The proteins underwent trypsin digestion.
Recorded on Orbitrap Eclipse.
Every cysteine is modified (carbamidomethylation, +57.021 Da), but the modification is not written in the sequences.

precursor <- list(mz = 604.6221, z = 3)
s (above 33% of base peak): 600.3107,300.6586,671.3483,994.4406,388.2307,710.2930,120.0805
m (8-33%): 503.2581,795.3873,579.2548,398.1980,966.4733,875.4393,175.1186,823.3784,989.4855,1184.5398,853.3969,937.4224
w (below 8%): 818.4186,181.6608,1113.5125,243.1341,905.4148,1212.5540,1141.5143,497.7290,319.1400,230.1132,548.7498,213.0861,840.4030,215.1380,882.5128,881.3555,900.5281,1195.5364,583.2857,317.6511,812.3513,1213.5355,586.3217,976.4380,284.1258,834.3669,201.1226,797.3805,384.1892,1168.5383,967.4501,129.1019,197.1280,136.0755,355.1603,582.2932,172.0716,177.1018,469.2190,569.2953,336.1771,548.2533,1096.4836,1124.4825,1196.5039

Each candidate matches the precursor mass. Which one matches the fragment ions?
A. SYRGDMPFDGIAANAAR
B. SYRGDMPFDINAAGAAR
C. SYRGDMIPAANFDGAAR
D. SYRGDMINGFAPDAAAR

(D)
b and y ions matched: 4 for A, 4 for B, 5 for C and 19 for D.

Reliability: firm
Identified fragments: 120.0805 (F immonium) | 136.0755 (Y immonium) | 172.0716 (internal NG) | 175.1186 (y1) | 213.0861 (internal PD) | 284.1258 (internal APD) | 300.6586 (y6(2+)) | 319.1400 (internal NGF) | 336.1771 (y7(2+)) | 355.1603 (internal APDA) | 388.2307 (y4) | 469.2190 (b8(2+)) | 497.7290 (b9(2+)) | 503.2581 (y5) | 579.2548 (b5) | 582.2932 (y6-18) | 583.2857 (y6-17) | 600.3107 (y6) | 671.3483 (y7) | 710.2930 (b6) | 795.3873 (a7) | 818.4186 (y8) | 823.3784 (b7) | 875.4393 (y9) | 937.4224 (b8) | 976.4380 (b9-18) | 989.4855 (y10) | 994.4406 (b9) | 1113.5125 (a10) | 1124.4825 (b10-17) | 1141.5143 (b10) | 1195.5364 (b11-17) | 1212.5540 (b11)